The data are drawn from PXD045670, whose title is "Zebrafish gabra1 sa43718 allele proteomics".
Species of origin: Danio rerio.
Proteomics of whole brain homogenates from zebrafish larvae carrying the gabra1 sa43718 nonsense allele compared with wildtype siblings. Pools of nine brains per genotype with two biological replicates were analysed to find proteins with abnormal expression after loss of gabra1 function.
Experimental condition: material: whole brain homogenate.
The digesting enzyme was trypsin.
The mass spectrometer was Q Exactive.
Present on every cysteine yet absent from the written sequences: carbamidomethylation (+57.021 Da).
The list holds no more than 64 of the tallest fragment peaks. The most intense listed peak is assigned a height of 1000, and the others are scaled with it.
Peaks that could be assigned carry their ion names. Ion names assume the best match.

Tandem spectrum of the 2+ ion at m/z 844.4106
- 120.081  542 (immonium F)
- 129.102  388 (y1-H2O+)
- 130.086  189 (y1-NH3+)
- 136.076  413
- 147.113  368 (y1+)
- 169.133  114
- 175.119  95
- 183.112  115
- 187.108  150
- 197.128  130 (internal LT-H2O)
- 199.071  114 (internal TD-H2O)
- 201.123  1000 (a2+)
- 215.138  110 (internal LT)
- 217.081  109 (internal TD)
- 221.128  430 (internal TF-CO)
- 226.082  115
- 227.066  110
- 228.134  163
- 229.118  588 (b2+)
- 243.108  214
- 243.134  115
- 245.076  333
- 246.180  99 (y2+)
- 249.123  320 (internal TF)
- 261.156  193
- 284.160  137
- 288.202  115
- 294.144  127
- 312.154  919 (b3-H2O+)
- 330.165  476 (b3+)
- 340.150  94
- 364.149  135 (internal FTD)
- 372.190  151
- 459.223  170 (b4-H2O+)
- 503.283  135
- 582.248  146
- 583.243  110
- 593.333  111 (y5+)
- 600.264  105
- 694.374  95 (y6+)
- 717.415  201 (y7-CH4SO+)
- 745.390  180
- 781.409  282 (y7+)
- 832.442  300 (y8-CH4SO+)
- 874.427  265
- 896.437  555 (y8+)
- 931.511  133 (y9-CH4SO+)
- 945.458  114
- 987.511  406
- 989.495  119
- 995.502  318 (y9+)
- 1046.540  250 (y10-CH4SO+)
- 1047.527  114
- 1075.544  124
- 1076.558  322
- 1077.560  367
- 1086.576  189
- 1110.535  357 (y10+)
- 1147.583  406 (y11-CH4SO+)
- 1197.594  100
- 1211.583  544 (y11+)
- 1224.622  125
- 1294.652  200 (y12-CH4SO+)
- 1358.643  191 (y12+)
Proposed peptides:
1) DLTFTDVDSTSM(ox)LVK - 0.99
PTMs: oxidation on M12
Calculated monoisotopic mass: 1686.8022 Da
Share of listed intensity explained: 64%
Bonds covered: 11 of 14
Protein's organism: Danio rerio
Measured neutral mass: 1686.807 Da